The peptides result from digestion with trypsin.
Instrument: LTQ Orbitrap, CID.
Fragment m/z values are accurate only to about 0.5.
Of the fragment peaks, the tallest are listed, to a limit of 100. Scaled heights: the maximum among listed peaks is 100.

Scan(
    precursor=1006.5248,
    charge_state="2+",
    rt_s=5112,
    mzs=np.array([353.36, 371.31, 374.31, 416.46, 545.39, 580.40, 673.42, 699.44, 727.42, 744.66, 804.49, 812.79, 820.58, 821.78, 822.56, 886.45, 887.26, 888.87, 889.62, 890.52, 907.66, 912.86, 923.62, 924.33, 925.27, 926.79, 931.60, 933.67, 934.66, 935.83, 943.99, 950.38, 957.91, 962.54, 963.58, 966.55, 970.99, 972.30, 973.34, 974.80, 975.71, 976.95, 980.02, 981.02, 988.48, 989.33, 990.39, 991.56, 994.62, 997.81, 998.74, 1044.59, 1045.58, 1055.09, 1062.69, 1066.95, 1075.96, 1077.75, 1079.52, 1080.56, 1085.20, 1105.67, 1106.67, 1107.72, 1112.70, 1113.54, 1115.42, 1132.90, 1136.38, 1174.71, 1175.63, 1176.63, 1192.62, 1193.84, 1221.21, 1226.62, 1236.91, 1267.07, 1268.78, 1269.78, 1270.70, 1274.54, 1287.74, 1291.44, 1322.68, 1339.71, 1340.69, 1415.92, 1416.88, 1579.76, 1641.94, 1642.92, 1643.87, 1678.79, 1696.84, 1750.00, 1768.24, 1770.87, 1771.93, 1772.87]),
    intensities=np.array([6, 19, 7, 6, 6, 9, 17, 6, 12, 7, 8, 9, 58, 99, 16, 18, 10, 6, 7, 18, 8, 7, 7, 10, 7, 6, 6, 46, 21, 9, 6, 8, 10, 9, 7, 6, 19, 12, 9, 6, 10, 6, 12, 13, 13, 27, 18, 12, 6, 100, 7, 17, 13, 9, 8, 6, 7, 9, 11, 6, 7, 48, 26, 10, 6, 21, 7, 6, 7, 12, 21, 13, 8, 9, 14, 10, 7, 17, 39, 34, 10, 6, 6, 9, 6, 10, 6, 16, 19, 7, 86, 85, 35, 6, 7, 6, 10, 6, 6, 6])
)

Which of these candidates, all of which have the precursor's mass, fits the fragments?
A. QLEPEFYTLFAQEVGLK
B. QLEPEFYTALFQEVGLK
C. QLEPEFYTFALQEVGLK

Pick B, QLEPEFYTALFQEVGLK.

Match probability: 99%
What each peak is: 353.36 (b3-H2O), 371.31 (b3), 416.46 (y4), 545.39 (y5), 580.40 (b5-NH3), 673.42 (y6), 699.44 (y12-H2O^2), 727.42 (b6-NH3), 820.58 (y7), 821.78 (y14^2), 889.62 (b7-H2O), 890.52 (b7-NH3), 907.66 (b7), 933.67 (y8), 934.66 (y8 13C), 997.81 (precursor-H2O^2), 1062.69 (b9-NH3), 1079.52 (b9), 1080.56 (b9 13C), 1105.67 (y10), 1106.67 (y10 13C), 1174.71 (b10-H2O), 1175.63 (b10-NH3), 1176.63 (b10-NH3 13C), 1192.62 (b10), 1268.78 (y11), 1269.78 (y11 13C), 1322.68 (b11-NH3), 1339.71 (b11), 1340.69 (b11 13C), 1415.92 (y12), 1579.76 (b13-NH3), 1641.94 (y14), 1642.92 (y14 13C), 1770.87 (y15), 1771.93 (y15 13C)